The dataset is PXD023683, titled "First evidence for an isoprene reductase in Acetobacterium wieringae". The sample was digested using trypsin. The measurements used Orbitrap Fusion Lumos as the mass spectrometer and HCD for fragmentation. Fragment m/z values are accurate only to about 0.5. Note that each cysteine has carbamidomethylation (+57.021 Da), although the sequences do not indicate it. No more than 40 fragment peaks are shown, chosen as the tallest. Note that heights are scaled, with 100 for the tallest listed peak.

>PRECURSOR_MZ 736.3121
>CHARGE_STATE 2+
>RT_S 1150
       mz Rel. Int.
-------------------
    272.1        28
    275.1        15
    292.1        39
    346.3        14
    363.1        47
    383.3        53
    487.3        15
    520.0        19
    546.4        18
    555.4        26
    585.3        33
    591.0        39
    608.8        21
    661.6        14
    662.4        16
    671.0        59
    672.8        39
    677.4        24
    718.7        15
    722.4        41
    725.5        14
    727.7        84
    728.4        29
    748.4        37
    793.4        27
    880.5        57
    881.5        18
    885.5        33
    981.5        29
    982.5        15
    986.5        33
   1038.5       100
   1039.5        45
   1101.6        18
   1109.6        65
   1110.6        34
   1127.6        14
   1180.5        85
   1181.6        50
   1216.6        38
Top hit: MCAAGTSAHSDHAR, 0.99
Calculated monoisotopic mass: 1470.6092 Da
Bonds covered: 10 of 13
Observed mass: 1470.610 Da
Residues whose order the peaks leave open: S10-D11, H12-R14
Interpreted peaks:
| m/z | ion |
|---|---|
| 1038.5 | y_10 |
| 1180.5 | y_12 |
| 727.7 | precursor-H2O++ |
| 1109.6 | y_11 |
| 671.0 | y_13++ |
| 880.5 | y_8 |
| 383.3 | y_3 |
| 1181.6 | y_12 13C |
| 363.1 | b_3 |
| 1039.5 | y_10 13C |
| 722.4 | y_6 |
| 591.0 | y_12++ |
| 292.1 | b_2 |
| 1110.6 | y_11 13C |
| 585.3 | y_5 |
| 981.5 | y_9 |
| 793.4 | y_7 |
| 555.4 | y_11++ |
| 520.0 | y_10++ |
| 881.5 | y_8 13C |
| 546.4 | y_11-H2O++ |
| 275.1 | b_2-NH3 |
| 982.5 | y_9 13C |